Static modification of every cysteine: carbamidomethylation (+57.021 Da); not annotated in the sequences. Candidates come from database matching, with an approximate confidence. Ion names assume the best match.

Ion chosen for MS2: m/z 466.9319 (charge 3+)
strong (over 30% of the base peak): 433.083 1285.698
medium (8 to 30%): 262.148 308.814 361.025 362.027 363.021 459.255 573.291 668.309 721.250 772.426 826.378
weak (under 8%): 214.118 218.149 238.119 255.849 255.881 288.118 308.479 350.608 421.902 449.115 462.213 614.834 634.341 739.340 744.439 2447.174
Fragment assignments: 218.149 y2 +AK, 573.291 y5 +PEE, 772.426 y7 +AK, 614.834 y11++, 1285.698 y12 +G, 634.341 y12-H2O++, 288.118 internal GTE
Peptide matches:
1) IGTELLAKPEEAK	0.90
Modifications: none; Chemical formula: C62H107N15O21; Share of listed intensity explained: 35%; Backbone bonds with an ion: 5 of 12; Taxon: Flavobacterium johnsoniae; Residues whose order the peaks leave open: T3-L6, A7-K8, P9-E11, A12-K13

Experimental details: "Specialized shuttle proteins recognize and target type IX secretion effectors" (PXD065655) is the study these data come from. Organism: Flavobacterium johnsoniae. For digestion, trypsin was used. Analysis was carried out on Q Exactive Plus. Note that fragments of known charge are reported as if singly charged.